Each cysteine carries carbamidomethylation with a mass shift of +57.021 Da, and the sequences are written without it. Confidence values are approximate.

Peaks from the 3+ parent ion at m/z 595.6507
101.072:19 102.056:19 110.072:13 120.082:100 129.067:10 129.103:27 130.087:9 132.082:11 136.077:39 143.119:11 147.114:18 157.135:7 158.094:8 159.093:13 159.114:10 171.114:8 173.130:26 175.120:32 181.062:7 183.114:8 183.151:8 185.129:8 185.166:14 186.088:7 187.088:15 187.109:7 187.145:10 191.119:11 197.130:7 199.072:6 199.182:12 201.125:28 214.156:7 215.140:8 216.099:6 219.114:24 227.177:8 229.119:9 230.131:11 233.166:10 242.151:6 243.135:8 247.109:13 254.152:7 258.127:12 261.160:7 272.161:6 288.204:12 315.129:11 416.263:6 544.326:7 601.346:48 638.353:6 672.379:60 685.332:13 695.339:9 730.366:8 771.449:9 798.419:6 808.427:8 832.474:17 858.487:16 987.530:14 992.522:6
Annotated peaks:
Imm-Q	101.07
Imm-E	102.06
y1-NH3	158.09
Imm-W	159.09
y1	175.12
a2	230.13
b2	258.13
y2	288.20
y3	416.26
y4	544.33
y5	601.35
y6	672.38
b6	685.33
y7	771.45
b7	798.42
y8	858.49
y9	987.53
First choice: AWGEQLLESVAGQQIR
ID confidence: very strong
Modifications: none
Molecular formula: C78H125N23O25
Calculated monoisotopic mass: 1783.9217 Da
Error: +4.8 ppm
Intensity explained: 33%
Bonds covered: 11 of 15
Protein match: Trp99p (TRP99, A0A1D8PDN3)
Position in protein: 105-120
Taxon: Candida albicans
Precursor neutral mass: 1783.930 Da

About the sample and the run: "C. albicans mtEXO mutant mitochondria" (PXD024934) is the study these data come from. Organism(s): Candida albicans. Sample conditions: material: isolated mitochondria; extract: FASP trypsin digest. The digestion used trypsin. These are HCD spectra acquired on LTQ Orbitrap Elite.